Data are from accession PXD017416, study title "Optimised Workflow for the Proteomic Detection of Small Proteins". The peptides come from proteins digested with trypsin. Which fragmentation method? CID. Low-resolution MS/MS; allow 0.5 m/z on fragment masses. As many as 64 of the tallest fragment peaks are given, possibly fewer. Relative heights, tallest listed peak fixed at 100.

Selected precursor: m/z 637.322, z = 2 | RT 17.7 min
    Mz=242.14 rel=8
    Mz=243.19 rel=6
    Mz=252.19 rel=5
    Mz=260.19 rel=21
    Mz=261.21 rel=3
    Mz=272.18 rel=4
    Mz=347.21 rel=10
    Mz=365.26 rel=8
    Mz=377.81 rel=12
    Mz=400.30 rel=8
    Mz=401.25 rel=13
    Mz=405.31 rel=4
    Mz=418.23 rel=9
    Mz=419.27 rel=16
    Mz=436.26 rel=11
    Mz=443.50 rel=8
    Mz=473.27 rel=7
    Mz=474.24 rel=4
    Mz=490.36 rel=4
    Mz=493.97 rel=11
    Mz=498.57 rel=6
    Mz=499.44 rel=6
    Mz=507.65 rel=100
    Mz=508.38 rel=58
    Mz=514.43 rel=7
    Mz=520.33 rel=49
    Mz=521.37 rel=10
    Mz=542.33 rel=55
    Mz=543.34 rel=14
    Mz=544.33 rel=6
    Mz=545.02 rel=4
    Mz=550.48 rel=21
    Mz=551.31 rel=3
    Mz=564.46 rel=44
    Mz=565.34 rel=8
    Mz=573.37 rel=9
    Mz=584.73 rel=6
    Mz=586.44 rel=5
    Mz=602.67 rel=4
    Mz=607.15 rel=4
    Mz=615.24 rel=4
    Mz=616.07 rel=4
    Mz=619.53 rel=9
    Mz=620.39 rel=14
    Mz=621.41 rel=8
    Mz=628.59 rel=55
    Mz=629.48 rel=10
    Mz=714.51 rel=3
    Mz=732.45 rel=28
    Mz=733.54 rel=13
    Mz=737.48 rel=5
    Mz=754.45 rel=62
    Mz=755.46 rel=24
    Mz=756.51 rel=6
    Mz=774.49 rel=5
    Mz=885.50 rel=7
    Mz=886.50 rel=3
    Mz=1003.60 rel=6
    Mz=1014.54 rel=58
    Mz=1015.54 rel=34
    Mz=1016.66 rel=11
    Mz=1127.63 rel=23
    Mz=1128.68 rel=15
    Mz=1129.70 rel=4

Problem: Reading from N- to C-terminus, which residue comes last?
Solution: It is lysine (K).

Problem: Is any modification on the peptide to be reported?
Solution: Modifications to report: none.

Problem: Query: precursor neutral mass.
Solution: 1272.629 Da. Working: subtract the proton mass 1.00728 from the m/z, then multiply by 2.

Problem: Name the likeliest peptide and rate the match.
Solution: RTFHPDMEIK
Estimated confidence: 99%

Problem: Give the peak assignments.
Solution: 260.19 y2; 377.81 b6 2+; 405.31 b3; 514.43 a4; 520.33 y4; 521.37 y4 M+1; 542.33 b4; 543.34 b4 M+1; 550.48 y9-H2O 2+; 564.46 b9 2+; 628.59 precursor-H2O 2+; 714.51 y6-H2O; 732.45 y6; 733.54 y6 M+1; 737.48 b6-NH3; 754.45 b6; 755.46 b6 M+1; 885.50 b7; 886.50 b7 M+1; 1014.54 b8; 1015.54 b8 M+1; 1127.63 b9; 1128.68 b9 M+1

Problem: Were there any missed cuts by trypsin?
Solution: 1 in total, after R1.

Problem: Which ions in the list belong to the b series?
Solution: b3, b4, b6, b7, b8 and b9.

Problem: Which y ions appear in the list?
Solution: y2, y4 and y6.

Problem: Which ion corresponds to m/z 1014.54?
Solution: It is b8 at m/z 1014.54: the first 8 residues (RTFHPDME), charge 1+.